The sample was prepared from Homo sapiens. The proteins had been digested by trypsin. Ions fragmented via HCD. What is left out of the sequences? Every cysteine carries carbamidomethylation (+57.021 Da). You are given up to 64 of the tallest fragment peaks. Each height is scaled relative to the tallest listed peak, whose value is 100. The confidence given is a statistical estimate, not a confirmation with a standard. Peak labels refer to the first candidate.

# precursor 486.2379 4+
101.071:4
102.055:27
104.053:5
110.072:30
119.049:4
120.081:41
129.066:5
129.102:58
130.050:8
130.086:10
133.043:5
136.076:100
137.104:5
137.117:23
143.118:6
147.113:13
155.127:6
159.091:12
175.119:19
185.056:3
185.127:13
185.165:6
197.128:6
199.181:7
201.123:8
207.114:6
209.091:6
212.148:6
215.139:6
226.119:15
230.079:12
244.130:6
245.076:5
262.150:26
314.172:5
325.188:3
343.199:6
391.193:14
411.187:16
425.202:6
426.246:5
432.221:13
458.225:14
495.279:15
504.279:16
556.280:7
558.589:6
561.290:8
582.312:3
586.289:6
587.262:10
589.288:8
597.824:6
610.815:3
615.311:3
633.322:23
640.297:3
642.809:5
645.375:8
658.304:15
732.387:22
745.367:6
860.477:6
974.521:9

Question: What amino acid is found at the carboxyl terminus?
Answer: Arginine, symbol R.

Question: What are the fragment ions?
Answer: 175.119 is y1 +R, 262.150 is y2 +S, 391.193 is y3 +E, 504.279 is y4 +L, 633.322 is y5 +E, 732.387 is y6 +V, 860.477 is y7 +K, 974.521 is y8 +N, 561.290 is y9^2 +M(+15.99), 642.809 is y10^2 +Y, 244.130 is b2 +KD, 343.199 is b3 +V, 458.225 is b4 +D, 587.262 is b5 +E, 658.304 is b6 +A, 411.187 is b7^2 +Y, 615.311 is y5-H2O, 610.815 is y10-CH4SO^2, 226.119 is b2-H2O, 325.188 is b3-H2O, 640.297 is b6-H2O, 245.076 is int. DE, 102.055 is imm. E, 104.053 is imm. M, 136.076 is imm. Y

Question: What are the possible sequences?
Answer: KDVDEAYM(+15.99)NKVELESR
Reliability: 99%

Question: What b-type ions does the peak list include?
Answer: b2, b3, b4, b5, b6 and b7.